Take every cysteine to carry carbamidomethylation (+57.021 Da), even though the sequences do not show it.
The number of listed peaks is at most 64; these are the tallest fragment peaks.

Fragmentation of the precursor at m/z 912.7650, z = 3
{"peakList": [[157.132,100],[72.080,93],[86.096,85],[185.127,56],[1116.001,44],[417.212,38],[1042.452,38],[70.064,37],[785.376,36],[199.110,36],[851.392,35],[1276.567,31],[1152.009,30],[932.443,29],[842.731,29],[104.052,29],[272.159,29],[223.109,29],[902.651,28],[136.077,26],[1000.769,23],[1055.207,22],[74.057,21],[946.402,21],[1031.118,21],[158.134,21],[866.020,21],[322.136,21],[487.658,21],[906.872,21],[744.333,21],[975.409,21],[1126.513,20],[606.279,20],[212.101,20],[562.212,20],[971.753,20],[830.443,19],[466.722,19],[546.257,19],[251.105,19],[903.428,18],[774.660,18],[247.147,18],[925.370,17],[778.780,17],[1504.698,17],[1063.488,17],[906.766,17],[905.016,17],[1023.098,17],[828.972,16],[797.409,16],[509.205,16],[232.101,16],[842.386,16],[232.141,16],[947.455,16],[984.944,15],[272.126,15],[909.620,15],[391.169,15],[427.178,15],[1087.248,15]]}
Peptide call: AISYAFDYETALNDVMFGDSEHLK
P(correct): 0.90
Other possibilities: n/a
Modifications: none
Chemical formula: C123H178N28O41S
Cleavages seen: 10 of 23
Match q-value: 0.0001
Neutral mass: 2735.273 Da
Residues the ladder does not order: A1-I2, Y4-A5, E9-A11, L12-V15, G18-K24
Annotated peaks: 72.080: Imm-V, 86.096: Imm-L/I, 104.052: Imm-M, 136.077: Imm-Y, 157.132: a2, 158.134: a2 M+1, 185.127: b2, 272.159: b3, 322.136: int(SYA), 417.212: b4-H2O, 466.722: y8^2, 744.333: y13-NH3^2, 785.376: y7, 903.428: y16^2, 906.766: prec-H2O^3, 932.443: y8, 984.944: y17^2, 1042.452: y18^2, 1063.488: y9, 1116.001: y19^2, 1276.567: y22^2, 1504.698: y13

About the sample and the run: The sample was obtained from Haloferax mediterranei ATCC 33500. Sample details: strain: R-4 (ATCC 33500); material: membrane fraction (detergent micelles); genotype: wild type; treatment: anaerobic with 50 mM nitrate (denitrifying); time: 6 days anaerobic incubation; medium: 20% salt water with 0.5% yeast extract; extract: Triton X-100 solubilised membrane proteins; method: reversed-phase peptide LC, positive ESI QTOF, Auto MS/MS. The digestion used trypsin. Spectra were acquired by CID fragmentation.